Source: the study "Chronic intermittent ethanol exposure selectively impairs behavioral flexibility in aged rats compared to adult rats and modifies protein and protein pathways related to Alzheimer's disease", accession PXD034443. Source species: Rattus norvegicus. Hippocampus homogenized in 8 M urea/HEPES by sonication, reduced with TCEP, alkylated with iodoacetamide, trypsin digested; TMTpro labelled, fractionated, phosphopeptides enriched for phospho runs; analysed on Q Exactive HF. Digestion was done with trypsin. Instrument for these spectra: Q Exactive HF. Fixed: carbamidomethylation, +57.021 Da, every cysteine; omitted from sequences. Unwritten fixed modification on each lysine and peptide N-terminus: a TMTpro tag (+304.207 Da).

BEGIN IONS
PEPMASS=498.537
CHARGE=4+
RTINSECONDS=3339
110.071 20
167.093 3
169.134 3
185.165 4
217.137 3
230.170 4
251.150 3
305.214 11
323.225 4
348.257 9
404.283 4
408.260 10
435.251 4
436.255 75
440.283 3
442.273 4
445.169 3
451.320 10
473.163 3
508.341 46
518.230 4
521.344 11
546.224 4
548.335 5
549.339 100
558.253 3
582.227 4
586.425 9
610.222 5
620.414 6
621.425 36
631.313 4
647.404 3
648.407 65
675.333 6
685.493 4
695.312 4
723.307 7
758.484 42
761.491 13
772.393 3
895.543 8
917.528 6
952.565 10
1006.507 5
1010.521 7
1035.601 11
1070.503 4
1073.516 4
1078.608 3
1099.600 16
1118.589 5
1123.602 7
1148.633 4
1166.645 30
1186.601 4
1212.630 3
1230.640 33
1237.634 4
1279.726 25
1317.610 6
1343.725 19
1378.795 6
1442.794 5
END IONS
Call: MIVIMM(ox)GHHLGK
Confidence: 90%
Not ruled out: MIVIM(ox)MGHHLGK [10%]
Mods: oxidation on M6 | Calculated mass: 1990.1175 Da | Cleavages seen: 11 of 11 | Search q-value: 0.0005 | Peptide ends: one end was not made by the enzyme | Order not shown by the fragments: none
Fragment matches for the leading candidate:
imm(H): 110.071
int HL: 251.150
whole tag: 305.214
a1: 408.260
b1: 436.255
y1: 451.320
int MM(ox)GH: 473.163
y2: 508.341
a2: 521.344
b2: 549.339
a3: 620.414
y3: 621.425
b3: 648.407
y4: 758.484
b4: 761.491
y5: 895.543
y6: 952.565
y7-CH4SO: 1035.601
y7: 1099.600
y8-CH4SO: 1166.645
y8: 1230.640
y9-CH4SO: 1279.726
y9: 1343.725
y10-CH4SO: 1378.795
y10: 1442.794